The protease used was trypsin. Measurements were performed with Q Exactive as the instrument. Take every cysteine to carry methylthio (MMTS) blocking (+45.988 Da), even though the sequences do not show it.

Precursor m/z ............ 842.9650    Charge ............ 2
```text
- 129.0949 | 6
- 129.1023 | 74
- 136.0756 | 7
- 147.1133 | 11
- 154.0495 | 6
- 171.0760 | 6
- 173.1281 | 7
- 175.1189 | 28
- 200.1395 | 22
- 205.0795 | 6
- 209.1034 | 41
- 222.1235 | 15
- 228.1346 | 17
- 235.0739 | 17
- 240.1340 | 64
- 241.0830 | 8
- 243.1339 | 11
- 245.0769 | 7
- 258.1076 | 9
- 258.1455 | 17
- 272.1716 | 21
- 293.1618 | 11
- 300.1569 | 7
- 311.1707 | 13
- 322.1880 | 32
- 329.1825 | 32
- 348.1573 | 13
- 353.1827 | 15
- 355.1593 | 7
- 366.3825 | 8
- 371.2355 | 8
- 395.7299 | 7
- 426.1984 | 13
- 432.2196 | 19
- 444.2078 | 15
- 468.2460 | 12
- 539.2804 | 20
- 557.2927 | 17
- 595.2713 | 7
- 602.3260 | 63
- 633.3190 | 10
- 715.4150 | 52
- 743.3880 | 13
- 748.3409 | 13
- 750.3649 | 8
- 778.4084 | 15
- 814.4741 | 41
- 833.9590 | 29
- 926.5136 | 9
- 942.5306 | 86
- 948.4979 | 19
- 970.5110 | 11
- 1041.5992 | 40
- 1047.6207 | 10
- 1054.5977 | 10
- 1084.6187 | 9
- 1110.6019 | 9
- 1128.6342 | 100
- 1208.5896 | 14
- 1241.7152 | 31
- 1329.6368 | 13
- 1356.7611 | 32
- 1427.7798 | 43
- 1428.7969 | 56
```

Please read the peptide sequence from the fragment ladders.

The precursor ion at m/z 842.9650 carries charge 2+, so its neutral mass is 1683.915 Da.

y-ion ladder, read starting at the C-terminus, from H2O plus a proton (19.018):
y1 175.1189: +156.1011 = R
y3 432.2196: +257.1007 = perhaps A + W, or E + Q (order unknown)
y5 602.3260: +170.1064 = perhaps A + V, or G + L/I (order unknown)
y6 715.4150: +113.0890 = L/I
y7 814.4741: +99.0591 = V
y8 942.5306: +128.0565 = Q
y9 1041.5992: +99.0686 = V
y10 1128.6342: +87.0350 = S
y11 1241.7152: +113.0810 = L/I
y12 1356.7611: +115.0459 = D
y13 1427.7798: +71.0187 = A
Taking the last y ion from MH+ leaves 257.14 = perhaps E + K, or R + T (order unknown)

Here is the b series, read from the N-terminus and starting from a proton (1.007):
b2 258.1455: +257.1382 = perhaps E + K, or R + T (order unknown)
b3 329.1825: +71.0370 = A
b4 444.2078: +115.0253 = D
b5 557.2927: +113.0849 = L/I
b? 743.3880: +186.0953 = perhaps W, or S + V (order unknown)
b? 970.5110: +227.1230 = perhaps A + R, or L/I + N, or Q + V (order unknown)

Together the steps give (257.1382 Da)ADLSVQVL(170.1064 Da)(257.1007 Da)R, with each open stretch written as its mass. Leu and Ile weigh the same, so both are written L.

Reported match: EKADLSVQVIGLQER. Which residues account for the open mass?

EK accounts for the 257.1382 gap (calc. 257.138).
GL accounts for the 170.1064 gap (calc. 170.106).
QE accounts for the 257.1007 gap (calc. 257.101).
The peptide's calculated mass is 1683.916 Da.

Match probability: 0.99
Interpreted peaks: y(1) (175.1189), y(3) (432.2196), y(5) (602.3260), y(6) (715.4150), y(7) (814.4741), y(8) (942.5306), y(9) (1041.5992), y(10) (1128.6342), y(11) (1241.7152), y(12) (1356.7611), y(13) (1427.7798), b(2) (258.1455), b(3) (329.1825), b(4) (444.2078), b(5) (557.2927), b(7) (743.3880), b(9) (970.5110), b(2)-H2O (240.1340), b(3)-H2O (311.1707), b(4)-H2O (426.1984), b(5)-H2O (539.2804), prec-H2O^2+ (833.9590), int(KA) (200.1395), int(VQ) (228.1346), int(QE) (258.1076), int(ADL) (300.1569)